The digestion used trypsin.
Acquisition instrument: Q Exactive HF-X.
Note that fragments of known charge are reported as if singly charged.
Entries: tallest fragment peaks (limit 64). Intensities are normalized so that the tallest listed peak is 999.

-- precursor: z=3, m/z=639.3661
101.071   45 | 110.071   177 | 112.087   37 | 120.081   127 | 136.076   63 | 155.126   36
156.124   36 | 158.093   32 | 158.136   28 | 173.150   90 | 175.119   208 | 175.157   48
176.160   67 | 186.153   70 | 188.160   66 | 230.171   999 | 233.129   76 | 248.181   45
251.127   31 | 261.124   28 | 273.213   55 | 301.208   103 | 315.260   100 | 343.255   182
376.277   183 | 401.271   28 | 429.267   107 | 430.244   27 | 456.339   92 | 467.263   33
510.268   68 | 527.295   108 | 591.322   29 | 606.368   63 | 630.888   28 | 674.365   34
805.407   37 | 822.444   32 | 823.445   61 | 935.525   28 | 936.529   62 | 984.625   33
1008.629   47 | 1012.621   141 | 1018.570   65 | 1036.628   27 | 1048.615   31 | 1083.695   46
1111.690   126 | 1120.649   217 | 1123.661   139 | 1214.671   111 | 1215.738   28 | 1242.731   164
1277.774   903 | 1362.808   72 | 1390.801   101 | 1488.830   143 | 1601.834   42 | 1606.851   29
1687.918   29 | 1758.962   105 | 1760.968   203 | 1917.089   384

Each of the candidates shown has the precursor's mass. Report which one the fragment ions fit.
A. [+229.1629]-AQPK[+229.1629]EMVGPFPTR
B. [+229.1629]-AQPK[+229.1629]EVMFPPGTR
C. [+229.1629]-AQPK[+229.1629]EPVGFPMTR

[+229.1629]-AQPK[+229.1629]EVMFPPGTR, choice B. The b and y ion matches total 6 for A, 10 for B and 4 for C.

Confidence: almost certain
What each peak is: 101.071 immonium Q, 112.087 immonium R-17, 120.081 immonium F, 158.093 y1-17, 175.119 y1, 230.171 intact tag, 273.213 a1, 301.208 b1, 401.271 a2, 429.267 b2, 430.244 y4, 510.268 y5-17, 527.295 y5, 674.365 y6, 805.407 y7, 984.625 a5, 1012.621 b5, 1083.695 a6, 1111.690 b6, 1242.731 b7